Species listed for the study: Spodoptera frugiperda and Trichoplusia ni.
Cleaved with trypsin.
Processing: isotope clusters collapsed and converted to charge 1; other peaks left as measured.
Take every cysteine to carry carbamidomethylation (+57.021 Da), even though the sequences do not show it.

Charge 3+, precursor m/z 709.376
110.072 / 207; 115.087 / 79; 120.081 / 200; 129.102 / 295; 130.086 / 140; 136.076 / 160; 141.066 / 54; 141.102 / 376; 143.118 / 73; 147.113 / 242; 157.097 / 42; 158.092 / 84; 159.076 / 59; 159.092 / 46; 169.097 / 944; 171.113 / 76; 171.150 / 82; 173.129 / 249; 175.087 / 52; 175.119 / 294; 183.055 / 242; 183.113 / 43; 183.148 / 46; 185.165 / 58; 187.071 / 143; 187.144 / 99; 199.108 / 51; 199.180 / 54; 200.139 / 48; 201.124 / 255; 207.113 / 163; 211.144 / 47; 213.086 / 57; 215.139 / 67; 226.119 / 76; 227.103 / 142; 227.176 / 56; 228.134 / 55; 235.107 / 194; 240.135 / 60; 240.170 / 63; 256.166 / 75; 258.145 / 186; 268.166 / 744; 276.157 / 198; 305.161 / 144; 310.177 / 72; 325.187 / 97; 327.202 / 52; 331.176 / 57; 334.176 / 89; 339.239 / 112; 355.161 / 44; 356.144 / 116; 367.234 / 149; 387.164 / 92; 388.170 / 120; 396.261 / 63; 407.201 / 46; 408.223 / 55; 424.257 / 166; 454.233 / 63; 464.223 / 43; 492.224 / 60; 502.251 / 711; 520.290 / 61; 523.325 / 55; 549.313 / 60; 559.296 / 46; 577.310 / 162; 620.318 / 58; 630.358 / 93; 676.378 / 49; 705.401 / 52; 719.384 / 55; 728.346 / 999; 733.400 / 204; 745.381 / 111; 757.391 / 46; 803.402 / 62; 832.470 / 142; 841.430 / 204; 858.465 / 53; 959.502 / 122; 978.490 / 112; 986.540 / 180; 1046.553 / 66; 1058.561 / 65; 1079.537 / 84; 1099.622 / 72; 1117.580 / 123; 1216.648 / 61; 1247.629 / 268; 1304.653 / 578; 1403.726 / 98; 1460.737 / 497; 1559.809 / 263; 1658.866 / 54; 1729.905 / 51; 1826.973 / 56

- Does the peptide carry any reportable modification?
  No, nothing to report.

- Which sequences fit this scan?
  ADIPAVVGVGPATHIPEPEEK
Confidence in the match: near certain, 99%

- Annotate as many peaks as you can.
  H immonium (110.072), y1-H2O (129.102), y1-NH3 (130.086), y1 (147.113), a2 (159.076), b2 (187.071), GPA internal (226.119), VVG internal (256.166), y2-H2O (258.145), PAV internal (268.166), y2 (276.157), VGPA internal (325.187), AVVG internal (327.202), EPE internal (356.144), PAVV internal (367.234), y3-NH3 (388.170), PATH internal (407.201), PAVVG internal (424.257), y4 (502.251), PATHI internal (520.290), PAVVGV internal (523.325), y6 (728.346), y7 (841.430), y8 (978.490), y9 (1079.537), y11 (1247.629), y12 (1304.653), y13 (1403.726), y14 (1460.737), y15 (1559.809), y16 (1658.866), y17 (1729.905), y18 (1826.973)

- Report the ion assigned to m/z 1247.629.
  The peak at m/z 1247.629 belongs to y11, i.e. the last 11 residues (PATHIPEPEEK), charge 1+.

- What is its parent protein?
  Actin-like protein 6A (LOC118279756, A0A9R0F364, Spodoptera frugiperda), residues 38 to 58 (other genes whose proteins hold it: 1).

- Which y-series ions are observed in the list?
  y1, y2, y4, y6, y7, y8, y9, y11, y12, y13, y14, y15, y16, y17 and y18.